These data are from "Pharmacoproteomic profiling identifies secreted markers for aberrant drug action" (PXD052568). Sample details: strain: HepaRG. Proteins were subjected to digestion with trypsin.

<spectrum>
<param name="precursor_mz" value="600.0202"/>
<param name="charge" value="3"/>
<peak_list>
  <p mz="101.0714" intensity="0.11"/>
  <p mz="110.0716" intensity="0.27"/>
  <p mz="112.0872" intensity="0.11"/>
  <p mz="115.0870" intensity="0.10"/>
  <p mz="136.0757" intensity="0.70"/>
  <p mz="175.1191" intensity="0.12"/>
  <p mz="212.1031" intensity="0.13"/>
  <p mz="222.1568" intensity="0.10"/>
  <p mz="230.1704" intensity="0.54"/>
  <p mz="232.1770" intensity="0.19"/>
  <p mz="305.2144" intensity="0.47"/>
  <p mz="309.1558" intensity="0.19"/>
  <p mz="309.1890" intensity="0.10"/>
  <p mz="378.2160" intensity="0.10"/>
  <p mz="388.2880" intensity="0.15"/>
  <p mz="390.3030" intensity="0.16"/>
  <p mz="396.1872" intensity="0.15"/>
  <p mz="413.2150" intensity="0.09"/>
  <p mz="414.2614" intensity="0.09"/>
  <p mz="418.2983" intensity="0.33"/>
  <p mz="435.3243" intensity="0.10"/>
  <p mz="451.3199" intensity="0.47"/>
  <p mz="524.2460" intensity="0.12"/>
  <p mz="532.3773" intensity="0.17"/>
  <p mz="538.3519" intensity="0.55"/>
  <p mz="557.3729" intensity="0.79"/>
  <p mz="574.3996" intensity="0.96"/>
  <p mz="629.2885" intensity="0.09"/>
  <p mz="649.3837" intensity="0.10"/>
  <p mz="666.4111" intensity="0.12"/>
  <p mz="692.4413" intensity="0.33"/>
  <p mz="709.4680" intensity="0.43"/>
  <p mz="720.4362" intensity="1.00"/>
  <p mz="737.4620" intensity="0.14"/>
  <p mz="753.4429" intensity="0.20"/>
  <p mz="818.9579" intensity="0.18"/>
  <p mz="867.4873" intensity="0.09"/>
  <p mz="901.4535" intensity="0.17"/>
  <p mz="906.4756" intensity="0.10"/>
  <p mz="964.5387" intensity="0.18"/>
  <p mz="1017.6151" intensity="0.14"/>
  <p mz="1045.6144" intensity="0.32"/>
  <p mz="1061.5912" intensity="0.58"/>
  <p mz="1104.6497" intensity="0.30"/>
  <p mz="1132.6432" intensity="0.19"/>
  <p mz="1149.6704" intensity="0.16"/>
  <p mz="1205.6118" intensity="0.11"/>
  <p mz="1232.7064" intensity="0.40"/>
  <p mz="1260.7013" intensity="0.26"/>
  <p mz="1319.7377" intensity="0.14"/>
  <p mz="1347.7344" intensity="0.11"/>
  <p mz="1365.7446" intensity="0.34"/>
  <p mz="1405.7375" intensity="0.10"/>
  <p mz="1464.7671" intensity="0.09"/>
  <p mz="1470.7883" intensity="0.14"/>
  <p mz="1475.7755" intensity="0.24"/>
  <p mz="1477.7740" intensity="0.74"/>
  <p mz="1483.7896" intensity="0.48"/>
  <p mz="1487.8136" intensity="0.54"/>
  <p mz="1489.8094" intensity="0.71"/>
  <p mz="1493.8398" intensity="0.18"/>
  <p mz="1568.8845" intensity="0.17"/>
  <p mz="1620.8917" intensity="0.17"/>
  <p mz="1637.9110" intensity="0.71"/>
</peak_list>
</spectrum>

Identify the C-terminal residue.
K = lysine.

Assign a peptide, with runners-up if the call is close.
[TMTpro]-LRYPPNSQSK[TMTpro]
Probability correct: 0.99

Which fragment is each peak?
451.3199: y1; 538.3519: y2; 666.4111: y3; 753.4429: y4; 867.4873: y5; 964.5387: y6; 1061.5912: y7; 418.2983: b1; 574.3996: b2; 737.4620: b3; 1045.6144: b6; 1132.6432: b7; 1260.7013: b8; 1347.7344: b9; 649.3837: y3-NH3; 557.3729: b2-NH3; 720.4362: b3-NH3; 390.3030: a1; 709.4680: a3; 1017.6151: a6; 1104.6497: a7; 1232.7064: a8; 1319.7377: a9; 212.1031: PN internal; 309.1558: PPN internal; 396.1872: PPNS internal; 524.2460: PPNSQ internal; 101.0714: immonium Q; 112.0872: immonium R-NH3; 136.0757: immonium Y; 305.2144: whole tag